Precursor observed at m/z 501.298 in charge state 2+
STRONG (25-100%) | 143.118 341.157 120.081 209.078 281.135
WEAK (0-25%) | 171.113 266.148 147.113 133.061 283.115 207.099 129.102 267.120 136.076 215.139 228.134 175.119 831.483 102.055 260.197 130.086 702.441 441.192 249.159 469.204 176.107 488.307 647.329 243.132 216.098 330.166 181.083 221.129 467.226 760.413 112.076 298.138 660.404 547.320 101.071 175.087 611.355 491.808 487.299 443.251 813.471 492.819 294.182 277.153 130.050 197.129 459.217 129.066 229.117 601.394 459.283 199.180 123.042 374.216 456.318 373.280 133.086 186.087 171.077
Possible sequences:
#1 GLETLDLIK: 99%
Modified residues: none
Chemical formula: C45H80N10O15
Bonds covered: 7 of 8
Measured neutral mass: 1000.581 Da
Order taken from the database: G1-L2
Labelled peaks: [(102.055, "Imm-E"), (129.102, "y(1)-H2O"), (130.086, "y(1)-NH3"), (143.118, "a(2)"), (147.113, "y(1)"), (171.113, "b(2)"), (260.197, "y(2)"), (330.166, "int(TLD)"), (373.280, "y(3)"), (443.251, "int(TLDL)"), (488.307, "y(4)"), (601.394, "y(5)"), (702.441, "y(6)"), (813.471, "y(7)-H2O"), (831.483, "y(7)")]

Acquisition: Derived from Arabidopsis thaliana. enzyme=trypsin. Recorded with HCD fragmentation (instrument: Q Exactive HF-X).